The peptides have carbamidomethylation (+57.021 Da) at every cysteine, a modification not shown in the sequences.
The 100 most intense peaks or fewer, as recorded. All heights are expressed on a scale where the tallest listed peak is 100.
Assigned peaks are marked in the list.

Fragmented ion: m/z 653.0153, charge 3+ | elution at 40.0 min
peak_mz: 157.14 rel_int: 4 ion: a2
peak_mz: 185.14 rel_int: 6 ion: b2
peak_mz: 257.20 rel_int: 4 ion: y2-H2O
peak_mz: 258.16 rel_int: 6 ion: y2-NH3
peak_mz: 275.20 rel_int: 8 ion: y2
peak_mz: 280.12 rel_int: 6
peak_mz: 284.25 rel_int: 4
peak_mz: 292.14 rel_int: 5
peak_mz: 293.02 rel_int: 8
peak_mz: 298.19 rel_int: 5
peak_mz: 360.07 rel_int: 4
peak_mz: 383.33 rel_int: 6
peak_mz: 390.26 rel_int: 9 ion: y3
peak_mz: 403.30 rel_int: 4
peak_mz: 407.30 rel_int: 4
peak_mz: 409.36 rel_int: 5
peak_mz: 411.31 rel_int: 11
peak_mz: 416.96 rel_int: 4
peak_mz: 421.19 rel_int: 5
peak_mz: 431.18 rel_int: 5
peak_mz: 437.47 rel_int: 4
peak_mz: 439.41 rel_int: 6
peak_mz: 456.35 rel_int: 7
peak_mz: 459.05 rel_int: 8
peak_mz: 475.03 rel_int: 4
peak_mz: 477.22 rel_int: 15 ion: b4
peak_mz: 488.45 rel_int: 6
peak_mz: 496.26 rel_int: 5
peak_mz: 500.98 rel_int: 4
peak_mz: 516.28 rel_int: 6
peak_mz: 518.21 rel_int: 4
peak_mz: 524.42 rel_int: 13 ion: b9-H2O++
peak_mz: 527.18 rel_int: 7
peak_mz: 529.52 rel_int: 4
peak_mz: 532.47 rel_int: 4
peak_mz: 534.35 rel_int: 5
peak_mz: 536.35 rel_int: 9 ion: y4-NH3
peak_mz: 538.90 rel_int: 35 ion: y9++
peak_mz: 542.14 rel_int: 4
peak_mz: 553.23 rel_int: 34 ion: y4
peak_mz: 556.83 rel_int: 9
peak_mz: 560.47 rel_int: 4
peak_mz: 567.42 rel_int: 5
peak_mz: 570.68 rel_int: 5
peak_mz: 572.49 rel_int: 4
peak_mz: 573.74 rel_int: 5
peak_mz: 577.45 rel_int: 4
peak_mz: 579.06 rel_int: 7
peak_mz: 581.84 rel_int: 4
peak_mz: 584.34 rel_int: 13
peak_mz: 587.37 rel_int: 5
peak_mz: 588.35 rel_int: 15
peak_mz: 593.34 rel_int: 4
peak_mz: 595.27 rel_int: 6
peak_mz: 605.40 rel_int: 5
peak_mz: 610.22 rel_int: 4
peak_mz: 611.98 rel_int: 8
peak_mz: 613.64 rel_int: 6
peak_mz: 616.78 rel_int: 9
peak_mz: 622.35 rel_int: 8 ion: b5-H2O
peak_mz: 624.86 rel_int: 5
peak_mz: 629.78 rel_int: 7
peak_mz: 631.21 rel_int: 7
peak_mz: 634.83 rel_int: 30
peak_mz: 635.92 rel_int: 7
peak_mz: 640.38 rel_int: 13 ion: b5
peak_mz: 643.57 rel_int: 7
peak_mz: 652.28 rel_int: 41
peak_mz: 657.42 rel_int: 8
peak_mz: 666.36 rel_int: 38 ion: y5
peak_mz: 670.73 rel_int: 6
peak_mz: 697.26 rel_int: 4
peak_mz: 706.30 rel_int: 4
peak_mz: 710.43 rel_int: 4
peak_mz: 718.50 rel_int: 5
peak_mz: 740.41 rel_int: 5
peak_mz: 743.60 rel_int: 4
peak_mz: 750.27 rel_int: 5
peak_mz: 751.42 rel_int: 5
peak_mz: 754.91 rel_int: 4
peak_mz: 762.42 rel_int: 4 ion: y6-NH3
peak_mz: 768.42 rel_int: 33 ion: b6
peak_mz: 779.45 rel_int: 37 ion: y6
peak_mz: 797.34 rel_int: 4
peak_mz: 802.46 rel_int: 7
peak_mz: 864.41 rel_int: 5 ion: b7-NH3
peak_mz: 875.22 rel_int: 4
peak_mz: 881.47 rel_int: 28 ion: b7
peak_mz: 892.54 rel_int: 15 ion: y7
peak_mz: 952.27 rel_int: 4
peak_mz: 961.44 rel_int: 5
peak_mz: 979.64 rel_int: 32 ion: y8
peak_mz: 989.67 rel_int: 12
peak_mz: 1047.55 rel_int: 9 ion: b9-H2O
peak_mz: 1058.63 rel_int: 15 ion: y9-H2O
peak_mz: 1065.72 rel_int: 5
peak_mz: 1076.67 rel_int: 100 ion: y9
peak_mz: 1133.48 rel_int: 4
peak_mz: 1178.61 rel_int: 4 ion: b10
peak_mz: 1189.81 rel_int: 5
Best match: LAYEYQIPSILLYDQK (0.99)
Theoretical neutral mass: 1956.0244 Da | Bond coverage: 12 of 15 | Observed mass: 1956.024 Da | Order not fixed by the main ion series: L1-A2, Y3-E4, Q15-K16

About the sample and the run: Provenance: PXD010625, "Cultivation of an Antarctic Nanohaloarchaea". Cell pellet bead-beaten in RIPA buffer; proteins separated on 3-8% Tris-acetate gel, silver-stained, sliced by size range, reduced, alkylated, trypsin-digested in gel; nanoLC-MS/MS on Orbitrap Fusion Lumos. Experimental condition: run type: fraction series; organism: Candidatus Nanohaloarchaeum antarcticus with Halorubrum lacusprofundi (enrichment co-culture); material: cells (whole cell protein extract); extract: SDS-PAGE gel slice, in-gel trypsin digest; fraction: gel slice 95-175 kDa. Proteolysis: trypsin. Spectra from Orbitrap Fusion Lumos. Fragment m/z values are accurate only to about 0.5.